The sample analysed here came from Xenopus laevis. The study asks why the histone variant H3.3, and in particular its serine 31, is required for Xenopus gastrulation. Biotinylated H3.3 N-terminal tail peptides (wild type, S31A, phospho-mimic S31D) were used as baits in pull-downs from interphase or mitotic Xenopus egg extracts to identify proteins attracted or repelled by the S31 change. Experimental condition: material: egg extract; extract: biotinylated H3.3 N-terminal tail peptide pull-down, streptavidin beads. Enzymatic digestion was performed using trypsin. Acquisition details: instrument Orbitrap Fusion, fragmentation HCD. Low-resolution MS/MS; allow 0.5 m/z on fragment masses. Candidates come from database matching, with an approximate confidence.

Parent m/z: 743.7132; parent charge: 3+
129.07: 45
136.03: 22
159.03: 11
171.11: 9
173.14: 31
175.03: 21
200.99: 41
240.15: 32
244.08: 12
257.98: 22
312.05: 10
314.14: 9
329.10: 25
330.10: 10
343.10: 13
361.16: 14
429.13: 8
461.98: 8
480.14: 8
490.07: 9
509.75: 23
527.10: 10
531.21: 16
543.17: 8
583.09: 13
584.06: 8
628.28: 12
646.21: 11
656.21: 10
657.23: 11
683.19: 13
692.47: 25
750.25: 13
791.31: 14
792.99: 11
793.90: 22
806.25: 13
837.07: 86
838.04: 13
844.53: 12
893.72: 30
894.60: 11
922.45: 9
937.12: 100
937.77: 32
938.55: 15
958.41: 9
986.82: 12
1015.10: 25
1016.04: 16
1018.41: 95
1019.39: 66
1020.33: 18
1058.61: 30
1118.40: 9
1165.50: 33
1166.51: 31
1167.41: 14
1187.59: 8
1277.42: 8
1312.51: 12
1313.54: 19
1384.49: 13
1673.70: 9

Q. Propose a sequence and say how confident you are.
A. LSGVSLSSDAFFPFKDNLER
Match confidence: firm
Alternative assignments: n/a

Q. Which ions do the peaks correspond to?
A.
175.03,y1
531.21,y4
646.21,y5
1018.41,y8
509.75,y8^2
1165.50,y9
1312.51,y10
657.23,y10^2
692.47,y11^2
461.98,y11^3
750.25,y12^2
837.07,y14^2
893.72,y15^2
937.12,y16^2
986.82,y17^2
1015.10,y18^2
1058.61,y19^2
200.99,b2
257.98,b3
628.28,y5-H2O
173.14,a2
329.10,a4
1019.39,y8 13C
1166.51,y9 13C

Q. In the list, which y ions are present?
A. y1, y4, y5, y8, y9, y10, y11, y12, y14, y15, y16, y17, y18 and y19.

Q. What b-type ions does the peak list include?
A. b2 and b3.